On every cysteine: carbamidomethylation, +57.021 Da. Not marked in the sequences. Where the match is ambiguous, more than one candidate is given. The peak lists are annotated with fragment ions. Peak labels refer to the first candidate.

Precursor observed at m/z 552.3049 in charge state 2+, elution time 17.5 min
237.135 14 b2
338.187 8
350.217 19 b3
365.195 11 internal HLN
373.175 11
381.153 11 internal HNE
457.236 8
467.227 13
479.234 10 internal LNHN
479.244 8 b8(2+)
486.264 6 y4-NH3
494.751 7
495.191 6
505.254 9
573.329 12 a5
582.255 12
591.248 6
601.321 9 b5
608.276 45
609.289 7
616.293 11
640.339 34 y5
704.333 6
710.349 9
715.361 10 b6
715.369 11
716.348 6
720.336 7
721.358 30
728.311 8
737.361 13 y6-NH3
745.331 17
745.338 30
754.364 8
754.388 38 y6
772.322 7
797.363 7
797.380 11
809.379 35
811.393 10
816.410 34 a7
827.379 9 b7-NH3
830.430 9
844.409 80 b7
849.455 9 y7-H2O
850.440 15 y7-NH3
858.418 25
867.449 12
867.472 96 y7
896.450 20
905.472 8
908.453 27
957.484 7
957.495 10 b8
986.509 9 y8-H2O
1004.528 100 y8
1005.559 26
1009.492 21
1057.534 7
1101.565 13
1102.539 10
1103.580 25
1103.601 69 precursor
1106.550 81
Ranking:
1. VHLNHNEIK, 0.99
Formula: C48H78N16O14
Mass error: +6.3 ppm
Species: Chryseobacterium nematophagum
Neutral mass: 1102.595 Da
Order not fixed by the main ion series: none

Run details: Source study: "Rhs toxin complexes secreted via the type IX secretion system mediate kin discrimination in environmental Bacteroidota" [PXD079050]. Derived from Chryseobacterium nematophagum. Experimental condition: material: culture supernatant (secreted proteins); time: overnight culture; extract: TCA precipitation. The proteins were cleaved with trypsin. Acquisition was done on timsTOF HT.